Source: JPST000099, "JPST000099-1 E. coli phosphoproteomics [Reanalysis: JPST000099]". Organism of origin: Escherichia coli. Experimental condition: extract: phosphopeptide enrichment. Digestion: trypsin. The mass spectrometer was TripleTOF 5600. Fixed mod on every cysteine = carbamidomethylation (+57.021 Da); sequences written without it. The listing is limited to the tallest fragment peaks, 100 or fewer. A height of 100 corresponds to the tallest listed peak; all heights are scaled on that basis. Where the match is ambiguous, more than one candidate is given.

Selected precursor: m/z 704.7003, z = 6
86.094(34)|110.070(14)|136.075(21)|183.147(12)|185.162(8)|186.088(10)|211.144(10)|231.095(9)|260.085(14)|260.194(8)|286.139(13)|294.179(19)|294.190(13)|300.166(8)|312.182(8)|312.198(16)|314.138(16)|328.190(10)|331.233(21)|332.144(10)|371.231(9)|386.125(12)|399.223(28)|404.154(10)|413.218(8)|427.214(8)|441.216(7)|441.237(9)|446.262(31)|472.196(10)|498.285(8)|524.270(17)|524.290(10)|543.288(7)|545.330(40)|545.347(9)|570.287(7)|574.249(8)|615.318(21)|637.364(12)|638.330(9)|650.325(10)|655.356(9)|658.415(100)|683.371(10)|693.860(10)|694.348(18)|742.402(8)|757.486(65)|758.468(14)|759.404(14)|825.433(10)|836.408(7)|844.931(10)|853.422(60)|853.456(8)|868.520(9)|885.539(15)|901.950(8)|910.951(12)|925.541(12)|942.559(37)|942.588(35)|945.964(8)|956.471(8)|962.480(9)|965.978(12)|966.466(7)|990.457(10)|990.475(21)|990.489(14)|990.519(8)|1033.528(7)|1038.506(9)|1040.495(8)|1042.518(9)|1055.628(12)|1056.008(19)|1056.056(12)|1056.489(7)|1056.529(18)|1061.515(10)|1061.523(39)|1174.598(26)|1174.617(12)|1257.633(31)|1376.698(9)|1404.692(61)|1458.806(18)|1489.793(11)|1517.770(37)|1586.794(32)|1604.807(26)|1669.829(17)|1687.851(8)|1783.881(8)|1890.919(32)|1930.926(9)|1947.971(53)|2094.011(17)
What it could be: {"RISEETHHALTELSTNAGYPITETLSGSGDLGQVLVDAIK": 0.99}
Modified residues: none
Molecular formula: C182H296N50O65
Share of listed intensity explained: 64%
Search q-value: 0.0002
Protein: Universal stress protein A (uspA, P0AED2)
Location: 61-100
Residues the ladder does not order: R1-E5, T6-H7, T15-A17, P20-L25, S26-D30, I39-K40
Peak annotations:
y2 260.194
y3 331.233
y4 446.262
y5 545.330
y6 658.415
y7 757.486
y8 885.539
y9 942.559
y10 1055.628
y15 1458.806
b5 615.318
b7 853.422
b7²⁺ 427.214
b8 990.475
b9 1061.515
b10 1174.598
b11²⁺ 638.330
b12 1404.692
b13 1517.770
b14 1604.807
b17 1890.919
b17²⁺ 945.964
b18 1947.971
b19²⁺ 1056.008
b32²⁺ 1669.829
y8-NH3 868.520
y9-NH3 925.541
b11-H2O 1257.633
b14-H2O 1586.794
b15-H2O 1687.851
b15-NH3²⁺ 844.931
b16-NH3²⁺ 901.950
b18-NH3 1930.926
b18-NH3²⁺ 965.978
b19-NH3 2094.011
a8 962.480
a12 1376.698
int(NA) 186.088
int(PI) 211.144
int(GDL) 286.139
int(LVD) 328.190
int(TET) 332.144
int(LVDA) 399.223
int(PITE) 441.237
Imm-L/I 86.094
Imm-H 110.070
Imm-Y 136.075